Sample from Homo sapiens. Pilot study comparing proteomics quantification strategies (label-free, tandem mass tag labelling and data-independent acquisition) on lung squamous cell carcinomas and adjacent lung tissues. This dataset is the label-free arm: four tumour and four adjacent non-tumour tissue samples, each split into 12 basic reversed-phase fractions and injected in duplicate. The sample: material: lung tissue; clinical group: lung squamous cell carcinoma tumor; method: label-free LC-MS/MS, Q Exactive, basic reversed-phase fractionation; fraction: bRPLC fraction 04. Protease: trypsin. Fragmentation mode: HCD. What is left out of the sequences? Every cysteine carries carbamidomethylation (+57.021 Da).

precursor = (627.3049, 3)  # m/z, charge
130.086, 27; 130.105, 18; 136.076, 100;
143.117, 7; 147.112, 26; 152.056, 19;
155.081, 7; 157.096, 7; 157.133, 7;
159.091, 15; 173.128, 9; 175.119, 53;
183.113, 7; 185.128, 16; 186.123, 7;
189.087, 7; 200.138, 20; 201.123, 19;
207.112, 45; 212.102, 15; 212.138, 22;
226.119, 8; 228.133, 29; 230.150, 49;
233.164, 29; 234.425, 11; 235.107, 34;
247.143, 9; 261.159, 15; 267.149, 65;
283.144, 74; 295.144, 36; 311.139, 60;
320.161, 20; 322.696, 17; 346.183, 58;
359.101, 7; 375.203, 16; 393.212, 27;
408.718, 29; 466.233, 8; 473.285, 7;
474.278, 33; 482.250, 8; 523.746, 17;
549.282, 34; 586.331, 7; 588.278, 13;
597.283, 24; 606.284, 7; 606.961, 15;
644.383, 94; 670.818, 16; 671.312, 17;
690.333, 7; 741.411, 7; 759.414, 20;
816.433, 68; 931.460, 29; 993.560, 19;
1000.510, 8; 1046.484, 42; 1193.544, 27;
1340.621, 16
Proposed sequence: TKYFFFDDGN(deam)GLKGNR - firm, 99%
Modified residues: deamidation on N10
Cleavages seen: 12 of 15
Protein match: Signal peptidase complex subunit 3 (SPCS3, P61009)
Residues: 125-140
Species: Homo sapiens
Precursor neutral mass: 1878.893 Da
Order not fixed by the main ion series: T1-K2, G11-L12, G14-N15
Interpreted peaks: y1 175.119 | y3 346.183 | y4 474.278 | y6 644.383 | y6(2+) 322.696 | y7 759.414 | y8 816.433 | y8(2+) 408.718 | y9 931.460 | y9(2+) 466.233 | y10 1046.484 | y10(2+) 523.746 | y11 1193.544 | y11(2+) 597.283 | y12 1340.621 | y12(2+) 670.818 | b2 230.150 | b3 393.212 | y11-H2O(2+) 588.278 | b2-H2O 212.138 | b3-H2O 375.203 | internal KG 186.123 | internal FF-CO 267.149 | internal YF-CO 283.144 | internal FF 295.144 | internal YF 311.139 | imm Y 136.076